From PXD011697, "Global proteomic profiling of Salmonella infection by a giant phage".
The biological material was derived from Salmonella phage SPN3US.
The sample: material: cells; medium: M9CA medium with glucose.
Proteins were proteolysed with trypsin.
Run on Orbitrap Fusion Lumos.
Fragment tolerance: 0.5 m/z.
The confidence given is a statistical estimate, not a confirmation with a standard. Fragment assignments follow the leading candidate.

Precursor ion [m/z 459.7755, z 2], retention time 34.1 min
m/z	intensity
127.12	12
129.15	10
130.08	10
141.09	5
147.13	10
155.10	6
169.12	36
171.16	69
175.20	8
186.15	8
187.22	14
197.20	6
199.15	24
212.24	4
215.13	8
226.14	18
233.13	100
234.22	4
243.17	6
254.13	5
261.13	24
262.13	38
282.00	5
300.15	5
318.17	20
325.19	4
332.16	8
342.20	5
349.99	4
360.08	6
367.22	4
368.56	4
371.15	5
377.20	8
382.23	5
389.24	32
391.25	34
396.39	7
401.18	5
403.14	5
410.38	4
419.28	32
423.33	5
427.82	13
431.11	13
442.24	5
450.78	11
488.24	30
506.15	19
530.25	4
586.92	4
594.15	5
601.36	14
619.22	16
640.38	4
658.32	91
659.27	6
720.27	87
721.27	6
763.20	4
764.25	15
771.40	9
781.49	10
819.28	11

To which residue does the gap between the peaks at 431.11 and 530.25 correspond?
A residue mass of 99.07, that of valine (V), matches the observed gap of 99.14.

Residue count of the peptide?
Residues: 8.

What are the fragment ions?
147.13 -> y1; 332.16 -> y2; 389.24 -> y3; 488.24 -> y4; 601.36 -> y5; 658.32 -> y6; 771.40 -> y7; 261.13 -> b2; 318.17 -> b3; 431.11 -> b4; 530.25 -> b5; 129.15 -> y1-H2O; 371.15 -> y3-H2O; 640.38 -> y6-H2O; 243.17 -> b2-H2O; 300.15 -> b3-H2O; 233.13 -> a2; 450.78 -> precursor-H2O^2; 659.27 -> y6 isotope

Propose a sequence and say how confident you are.
M[+15.9949]IGLVGK[+57.0215]K
ID confidence: very likely